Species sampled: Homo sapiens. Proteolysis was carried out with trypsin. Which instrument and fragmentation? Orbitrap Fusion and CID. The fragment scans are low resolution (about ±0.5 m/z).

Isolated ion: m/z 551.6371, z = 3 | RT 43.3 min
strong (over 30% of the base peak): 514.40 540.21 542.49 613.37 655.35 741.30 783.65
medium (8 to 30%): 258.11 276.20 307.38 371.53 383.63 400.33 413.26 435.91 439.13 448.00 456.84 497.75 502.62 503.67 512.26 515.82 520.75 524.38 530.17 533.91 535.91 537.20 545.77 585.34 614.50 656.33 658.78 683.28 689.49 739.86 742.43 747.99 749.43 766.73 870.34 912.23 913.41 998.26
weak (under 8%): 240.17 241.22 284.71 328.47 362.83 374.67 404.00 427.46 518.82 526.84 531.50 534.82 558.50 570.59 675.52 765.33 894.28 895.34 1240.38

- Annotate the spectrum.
  y2 +TR (276.20), y3 +H (413.26), y4 +E (542.49), y5 +L (655.35), y5++ (328.47), y6 +Q (783.65), y7++ +E (456.84), y8++ +Q (520.75), y9++ +V (570.59), b2 +[TMT6plex]-GL (400.33), b3 +N (514.40), b4 +V (613.37), b4++ (307.38), b5 +Q (741.30), b6 +E (870.34), b6++ (435.91), b10++ (689.49), b11++ +T (739.86), y6-H2O (765.33), y7-NH3 (895.34), a4 (585.34), prec-H2O+++ (545.77), b4 isotope (614.50), y5 isotope (656.33), b5 isotope (742.43)

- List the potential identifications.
  [TMT6plex]-GLNVQEQLEHTR
Estimated confidence: very high, 99%

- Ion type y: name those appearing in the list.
  y2, y3, y4, y5, y6, y7, y8 and y9.

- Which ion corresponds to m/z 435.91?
  The peak at m/z 435.91 is the ion b6++, which here means the first 6 residues (GLNVQE), charge 2+.